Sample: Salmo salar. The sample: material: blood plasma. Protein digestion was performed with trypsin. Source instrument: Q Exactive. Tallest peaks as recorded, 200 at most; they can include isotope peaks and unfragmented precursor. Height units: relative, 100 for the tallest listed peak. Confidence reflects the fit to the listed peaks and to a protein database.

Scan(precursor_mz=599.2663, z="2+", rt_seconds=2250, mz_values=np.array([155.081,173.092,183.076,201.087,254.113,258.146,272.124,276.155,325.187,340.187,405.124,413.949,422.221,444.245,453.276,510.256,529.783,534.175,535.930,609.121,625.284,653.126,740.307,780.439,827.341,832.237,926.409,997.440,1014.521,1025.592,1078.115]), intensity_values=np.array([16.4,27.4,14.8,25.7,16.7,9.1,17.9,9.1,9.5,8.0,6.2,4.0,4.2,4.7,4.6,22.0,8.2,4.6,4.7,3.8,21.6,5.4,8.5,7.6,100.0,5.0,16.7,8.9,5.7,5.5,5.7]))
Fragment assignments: 276.155 y2 +EK; 510.256 y4 +SF; 625.284 y5 +D; 740.307 y6 +D; 827.341 y7 +S; 926.409 y8 +V; 997.440 y9 +A; 201.087 b2 +EA; 272.124 b3 +A; 258.146 y2-H2O; 183.076 b2-H2O; 254.113 b3-H2O; 173.092 a2; 405.124 int. SDDS
Hits:
#1 EAAVSDDSFEK: almost certain, 99%
Modified residues: none
Calculated monoisotopic mass: 1196.5197 Da
Precursor mass error: -1.4 ppm
Backbone bonds with an ion: 7 of 10
Protein: Albumin 1 (alb1, P21848)
Position in protein: 417-427
Taxon: Salmo salar
Specificity: one end was not made by the enzyme